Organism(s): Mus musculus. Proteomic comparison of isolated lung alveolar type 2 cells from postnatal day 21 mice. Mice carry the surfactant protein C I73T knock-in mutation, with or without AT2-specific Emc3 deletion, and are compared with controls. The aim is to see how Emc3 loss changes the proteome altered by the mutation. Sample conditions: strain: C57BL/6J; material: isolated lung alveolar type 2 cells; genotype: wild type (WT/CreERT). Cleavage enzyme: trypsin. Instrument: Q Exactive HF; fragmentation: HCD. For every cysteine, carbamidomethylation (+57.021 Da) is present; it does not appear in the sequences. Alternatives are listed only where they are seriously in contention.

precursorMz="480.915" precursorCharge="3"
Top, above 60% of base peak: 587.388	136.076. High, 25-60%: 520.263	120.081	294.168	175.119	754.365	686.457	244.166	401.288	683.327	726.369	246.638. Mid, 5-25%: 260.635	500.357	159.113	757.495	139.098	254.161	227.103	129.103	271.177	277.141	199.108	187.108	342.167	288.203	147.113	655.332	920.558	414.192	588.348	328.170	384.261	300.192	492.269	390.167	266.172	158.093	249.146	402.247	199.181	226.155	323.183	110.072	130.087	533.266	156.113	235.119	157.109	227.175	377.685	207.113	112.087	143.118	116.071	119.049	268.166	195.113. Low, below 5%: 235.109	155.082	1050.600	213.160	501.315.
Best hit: EAFDRSFSVNLR
Est. probability: 0.90
Mods: none; Calculated monoisotopic mass: 1439.7157 Da; Bond coverage: 5 of 11; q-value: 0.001; Source protein: Carbonyl reductase [NADPH] 2 (Cbr2, P08074); Organism: Mus musculus; Measured neutral mass: 1439.723 Da; Stretches of unproven order: E1-F7
Fragment matches:
175.119 → y1 +R
288.203 → y2 +L
402.247 → y3 +N
501.315 → y4 +V
588.348 → y5 +S
157.109 → y1-H2O
158.093 → y1-NH3
271.177 → y2-NH3
112.087 → R-NH3 immonium
120.081 → F immonium
Probable co-eluting peptide: RHPEYAVSVLLR [z=3] - b2 294.168, y3 401.288, y4 500.357, b4 520.263, y5 587.388, b5 683.327, y6 686.457, b6 754.365, y7 757.495, y8 920.558